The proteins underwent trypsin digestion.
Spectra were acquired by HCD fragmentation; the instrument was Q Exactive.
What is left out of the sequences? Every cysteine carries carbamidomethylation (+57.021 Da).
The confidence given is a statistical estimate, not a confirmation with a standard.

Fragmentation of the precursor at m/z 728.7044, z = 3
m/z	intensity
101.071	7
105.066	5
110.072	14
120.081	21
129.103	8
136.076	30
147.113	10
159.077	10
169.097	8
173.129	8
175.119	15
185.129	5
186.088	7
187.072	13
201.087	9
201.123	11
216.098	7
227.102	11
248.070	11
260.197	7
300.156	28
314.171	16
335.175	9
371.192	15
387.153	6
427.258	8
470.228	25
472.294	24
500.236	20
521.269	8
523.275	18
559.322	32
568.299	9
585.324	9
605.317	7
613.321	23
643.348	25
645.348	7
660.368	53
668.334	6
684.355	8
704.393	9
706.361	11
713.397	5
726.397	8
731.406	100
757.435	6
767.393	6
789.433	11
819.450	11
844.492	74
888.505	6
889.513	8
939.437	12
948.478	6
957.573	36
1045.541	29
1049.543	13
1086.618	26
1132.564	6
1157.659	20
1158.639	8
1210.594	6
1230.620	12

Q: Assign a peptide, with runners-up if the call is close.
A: HFHVFVGDLSPEITTEDIK
Confidence in the match: secure, 99%

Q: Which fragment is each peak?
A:
mz,ion
1045.541,y(9)
470.228,b(8)++
120.081,imm(F)
523.275,y(9)++
110.072,imm(H)
939.437,b(8)
819.450,y(7)
706.361,y(6)
147.113,y(1)
521.269,b(4)
129.103,y(1)-H2O
260.197,y(2)
605.317,y(5)
668.334,b(5)
767.393,b(6)
1132.564,y(10)
948.478,y(8)

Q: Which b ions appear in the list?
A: b4, b5, b6 and b8.

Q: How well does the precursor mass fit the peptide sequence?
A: Calc. m/z 728.7039, error +0.7 ppm.